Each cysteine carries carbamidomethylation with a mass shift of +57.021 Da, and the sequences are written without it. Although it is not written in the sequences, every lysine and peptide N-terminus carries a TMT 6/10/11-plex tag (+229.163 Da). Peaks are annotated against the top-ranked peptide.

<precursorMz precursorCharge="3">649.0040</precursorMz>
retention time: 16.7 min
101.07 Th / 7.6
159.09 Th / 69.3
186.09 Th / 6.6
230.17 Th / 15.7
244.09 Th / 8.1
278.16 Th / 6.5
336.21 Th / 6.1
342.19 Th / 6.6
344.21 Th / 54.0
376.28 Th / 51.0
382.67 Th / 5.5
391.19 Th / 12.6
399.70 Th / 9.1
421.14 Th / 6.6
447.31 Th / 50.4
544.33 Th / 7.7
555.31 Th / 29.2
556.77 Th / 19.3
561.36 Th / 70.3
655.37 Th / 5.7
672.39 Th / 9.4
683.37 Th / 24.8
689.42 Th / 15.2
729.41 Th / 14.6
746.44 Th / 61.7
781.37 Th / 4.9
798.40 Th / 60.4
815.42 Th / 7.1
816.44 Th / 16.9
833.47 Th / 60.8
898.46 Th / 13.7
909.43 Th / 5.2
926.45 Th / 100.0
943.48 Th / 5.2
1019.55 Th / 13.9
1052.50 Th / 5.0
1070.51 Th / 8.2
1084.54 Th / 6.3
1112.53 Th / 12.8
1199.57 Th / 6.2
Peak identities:
- 376.28: y1
- 447.31: y2
- 561.36: y3
- 689.42: y4
- 746.44: y5
- 833.47: y6
- 1019.55: y7
- 344.21: b1
- 555.31: b3
- 683.37: b4
- 798.40: b5
- 926.45: b6
- 1112.53: b7
- 1199.57: b8
- 544.33: y3-17
- 672.39: y4-17
- 729.41: y5-17
- 816.44: y6-17
- 781.37: b5-17
- 909.43: b6-17
- 655.37: a4
- 898.46: a6
- 1084.54: a7
- 186.09: int GQ
- 244.09: int QD
- 101.07: Imm-Q
- 159.09: Imm-W
- 230.17: intact tag
Match: NPNQDQWSGQNAK (99%)
PTMs: only the fixed ones; Calculated mass: 1943.9855 Da; Error: +2.4 ppm; Share of listed intensity explained: 89%; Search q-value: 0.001; From protein: Semenogelin-2 (SEMG2, Q02383); Taxon: Homo sapiens; Residues whose order the peaks leave open: P2-N3

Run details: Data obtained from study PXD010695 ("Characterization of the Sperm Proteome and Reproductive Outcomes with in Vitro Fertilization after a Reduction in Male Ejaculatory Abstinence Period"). Sample from Homo sapiens. Proteolysis: trypsin. MS instrument: Orbitrap Fusion | fragmentation: HCD.